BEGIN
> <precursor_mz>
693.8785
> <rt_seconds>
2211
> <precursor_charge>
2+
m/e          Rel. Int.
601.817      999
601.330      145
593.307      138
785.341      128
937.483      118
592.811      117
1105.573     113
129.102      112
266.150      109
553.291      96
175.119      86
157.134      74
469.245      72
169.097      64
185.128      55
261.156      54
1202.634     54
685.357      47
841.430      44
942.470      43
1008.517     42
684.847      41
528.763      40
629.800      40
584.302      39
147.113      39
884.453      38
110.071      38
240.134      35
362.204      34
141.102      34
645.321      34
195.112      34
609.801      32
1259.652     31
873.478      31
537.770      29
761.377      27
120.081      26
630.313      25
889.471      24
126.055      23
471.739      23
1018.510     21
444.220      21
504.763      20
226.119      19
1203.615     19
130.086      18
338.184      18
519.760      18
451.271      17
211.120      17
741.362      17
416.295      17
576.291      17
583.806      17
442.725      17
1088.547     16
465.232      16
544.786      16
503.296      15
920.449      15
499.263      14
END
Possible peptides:
1. ALPPAPVQNHTNK (confidence 99%)
Molecular formula: C61H99N19O18
Error: +0.6 ppm
Bond coverage: 9 of 12
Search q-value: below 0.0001
Protein match: Protein FAM193A (FAM193A, P78312)
Position in protein: 487-499
Species: Homo sapiens
Precursor neutral mass: 1385.742 Da
Fragment ions: {"immonium H": 110.07, "y1-18": 129.10, "y1-17": 130.09, "PA-28 internal": 141.10, "y1": 147.11, "a2": 157.13, "PA internal": 169.10, "b2": 185.13, "PP internal": 195.11, "y2": 261.16, "PPA internal": 266.15, "y3": 362.20, "y8^2+": 469.25, "y4": 499.26, "y9^2+": 504.76, "y10^2+": 553.29, "PVQNH internal": 576.29, "y11-18^2+": 592.81, "y11-17^2+": 593.31, "y11^2+": 601.82, "y6": 741.36, "y8": 937.48, "y9": 1008.52, "y10-17": 1088.55, "y10": 1105.57, "y11": 1202.63}

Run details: Species in the dataset: Homo sapiens and Mus musculus. Digestion protease: trypsin. The data come from Q Exactive.